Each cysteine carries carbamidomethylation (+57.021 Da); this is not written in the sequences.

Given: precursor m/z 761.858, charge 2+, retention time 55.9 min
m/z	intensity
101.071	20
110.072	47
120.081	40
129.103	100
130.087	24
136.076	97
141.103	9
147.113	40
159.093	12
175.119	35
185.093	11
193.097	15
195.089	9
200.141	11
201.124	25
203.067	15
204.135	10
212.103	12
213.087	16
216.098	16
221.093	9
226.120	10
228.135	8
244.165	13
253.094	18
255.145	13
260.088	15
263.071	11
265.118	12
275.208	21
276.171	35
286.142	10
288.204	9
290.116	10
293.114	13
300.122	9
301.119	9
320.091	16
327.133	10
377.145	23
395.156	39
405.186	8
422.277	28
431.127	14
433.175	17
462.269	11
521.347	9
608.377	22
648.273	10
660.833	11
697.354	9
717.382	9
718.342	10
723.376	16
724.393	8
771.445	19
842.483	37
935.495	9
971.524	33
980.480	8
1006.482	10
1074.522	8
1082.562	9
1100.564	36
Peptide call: SN(+0.98)GYEEAYSVFKK
Probability: 99%
PTMs: deamidation on N2
Matched intensity: 47%
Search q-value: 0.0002
Source protein: Platelet-activating factor acetylhydrolase IB subunit beta (PAFAH1B1, P43034)
Residues: 21-33
Measured neutral mass: 1521.701 Da
Fragment ions: 120.081 is imm(F), 129.103 is y1-H2O+, 130.087 is y1-NH3+, 136.076 is imm(Y), 147.113 is y1+, 203.067 is b2+, 260.088 is b3+, 275.208 is y2+, 422.277 is y3+, 462.269 is internal SVFK, 521.347 is y4+, 608.377 is y5+, 660.833 is y11++, 718.342 is y12++, 771.445 is y6+, 842.483 is y7+, 971.524 is y8+, 1082.562 is y9-H2O+, 1100.564 is y9+

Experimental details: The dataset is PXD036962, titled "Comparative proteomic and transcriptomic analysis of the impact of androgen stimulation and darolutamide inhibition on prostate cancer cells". The biological source of the sample is Homo sapiens. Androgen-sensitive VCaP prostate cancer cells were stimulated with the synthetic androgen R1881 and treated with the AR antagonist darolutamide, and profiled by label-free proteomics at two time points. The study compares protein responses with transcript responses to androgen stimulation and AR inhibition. Conditions of this sample: strain: VCaP; material: prostate cancer cell line. enzyme=trypsin. MS2 spectra: HCD, acquired on Q Exactive Plus.